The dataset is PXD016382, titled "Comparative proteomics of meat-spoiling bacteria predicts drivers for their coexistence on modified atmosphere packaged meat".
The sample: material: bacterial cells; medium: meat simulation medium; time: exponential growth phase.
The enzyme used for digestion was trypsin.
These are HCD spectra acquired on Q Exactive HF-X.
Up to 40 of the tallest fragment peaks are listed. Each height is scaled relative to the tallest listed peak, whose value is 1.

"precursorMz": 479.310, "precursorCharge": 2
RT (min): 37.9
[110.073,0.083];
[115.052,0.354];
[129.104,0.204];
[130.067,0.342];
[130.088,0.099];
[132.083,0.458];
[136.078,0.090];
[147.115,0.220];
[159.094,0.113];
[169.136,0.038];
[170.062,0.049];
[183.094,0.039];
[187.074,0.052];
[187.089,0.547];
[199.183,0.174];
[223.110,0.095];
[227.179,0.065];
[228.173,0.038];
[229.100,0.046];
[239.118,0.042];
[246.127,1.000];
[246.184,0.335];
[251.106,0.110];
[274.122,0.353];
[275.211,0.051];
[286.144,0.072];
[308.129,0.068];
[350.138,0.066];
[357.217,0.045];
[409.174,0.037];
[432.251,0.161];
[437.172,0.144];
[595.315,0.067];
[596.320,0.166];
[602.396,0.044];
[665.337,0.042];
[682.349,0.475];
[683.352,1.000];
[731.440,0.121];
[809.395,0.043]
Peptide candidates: {"LLEIVDKK": 0.90}
Modifications: none
Monoisotopic mass: 956.5906 Da
Intensity explained: 14%
Cleavages seen: 4 of 7
Measured neutral mass: 956.605 Da
Ion assignments:
147.115	y1 +K
275.211	y2 +K
602.396	y5 +IVD
731.440	y6 +E
227.179	b2 +LL
129.104	y1-H2O
130.088	y1-NH3
357.217	y6-H2O^2+
199.183	a2